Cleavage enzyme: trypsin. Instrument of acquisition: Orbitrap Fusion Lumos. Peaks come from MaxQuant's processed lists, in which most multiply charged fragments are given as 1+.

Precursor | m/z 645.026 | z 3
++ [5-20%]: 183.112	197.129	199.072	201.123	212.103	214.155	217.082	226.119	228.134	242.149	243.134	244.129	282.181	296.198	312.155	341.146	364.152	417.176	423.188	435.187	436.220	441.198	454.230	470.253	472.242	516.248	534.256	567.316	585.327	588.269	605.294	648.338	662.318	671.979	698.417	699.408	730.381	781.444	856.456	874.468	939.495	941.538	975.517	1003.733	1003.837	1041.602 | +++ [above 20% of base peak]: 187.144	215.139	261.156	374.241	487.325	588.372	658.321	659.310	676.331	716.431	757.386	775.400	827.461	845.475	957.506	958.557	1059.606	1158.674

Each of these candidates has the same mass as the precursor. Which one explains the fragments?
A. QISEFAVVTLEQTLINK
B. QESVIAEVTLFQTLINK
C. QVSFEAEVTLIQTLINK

A.

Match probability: 0.99
What each peak is: 183.11 is int. IS-H2O | 187.14 is int. TL-CO | 197.13 is int. TL-H2O | 199.07 is int. SE-H2O | 201.12 is int. IS | 214.16 is a2 | 215.14 is int. TL | 217.08 is int. SE | 228.13 is int. IN | 242.15 is b2 | 243.13 is int. LE | 244.13 is y2-NH3 | 261.16 is y2 | 312.16 is b3-NH3 | 364.15 is int. SEF | 374.24 is y3 | 435.19 is int. SEFA | 441.20 is b4-NH3 | 472.24 is int. TLEQ | 487.33 is y4 | 588.27 is b5-NH3 | 588.37 is y5 | 605.29 is b5 | 648.34 is a6 | 658.32 is b6-H2O | 659.31 is b6-NH3 | 676.33 is b6 | 698.42 is y6-H2O | 699.41 is y6-NH3 | 716.43 is y6 | 757.39 is b7-H2O | 775.40 is b7 | 827.46 is y7-H2O | 845.48 is y7 | 856.46 is b8-H2O | 874.47 is b8 | 941.54 is y8-NH3 | 957.51 is b9-H2O | 958.56 is y8 | 975.52 is b9 | 1041.60 is y9-H2O | 1059.61 is y9 | 1158.67 is y10